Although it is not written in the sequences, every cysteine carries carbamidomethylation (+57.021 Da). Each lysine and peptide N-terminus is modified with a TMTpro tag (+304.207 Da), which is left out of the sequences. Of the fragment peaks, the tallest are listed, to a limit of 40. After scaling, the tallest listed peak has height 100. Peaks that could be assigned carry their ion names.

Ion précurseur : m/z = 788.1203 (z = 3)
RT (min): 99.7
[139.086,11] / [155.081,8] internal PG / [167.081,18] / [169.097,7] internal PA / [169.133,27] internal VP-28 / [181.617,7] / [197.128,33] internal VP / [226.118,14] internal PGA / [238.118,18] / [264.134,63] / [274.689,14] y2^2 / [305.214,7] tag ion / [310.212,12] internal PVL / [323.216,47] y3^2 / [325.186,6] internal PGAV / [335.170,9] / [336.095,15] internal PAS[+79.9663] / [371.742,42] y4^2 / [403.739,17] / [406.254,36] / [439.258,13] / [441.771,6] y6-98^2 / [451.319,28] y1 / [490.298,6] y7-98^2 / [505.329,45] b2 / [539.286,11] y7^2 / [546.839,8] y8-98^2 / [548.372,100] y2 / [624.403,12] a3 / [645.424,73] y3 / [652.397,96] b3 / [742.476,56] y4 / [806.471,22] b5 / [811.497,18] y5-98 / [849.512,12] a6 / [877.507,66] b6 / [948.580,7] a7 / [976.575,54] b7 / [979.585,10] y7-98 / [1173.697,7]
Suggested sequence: TVFPGAVPVLPAS[+79.9663]PPPK
Certainty: 99%
Runners-up: none
Modified residues: phosphorylation on S13 | Calculated monoisotopic mass: 2361.3359 Da | Mass error: +1.4 ppm | Protein match: Epidermal growth factor receptor substrate 15-like 1 (EPS15L1, Q9UBC2) | Residues: 217-233 | Taxon: Homo sapiens

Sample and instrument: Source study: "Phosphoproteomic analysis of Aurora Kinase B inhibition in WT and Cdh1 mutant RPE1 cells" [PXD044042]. Source organism: Homo sapiens. Sample conditions: strain: RPE1; material: cells; tmt mix: wild type and Cdh1 mutant, barasertib and untreated. Digestion protease: trypsin. Instrument: Orbitrap Eclipse; fragmentation: HCD.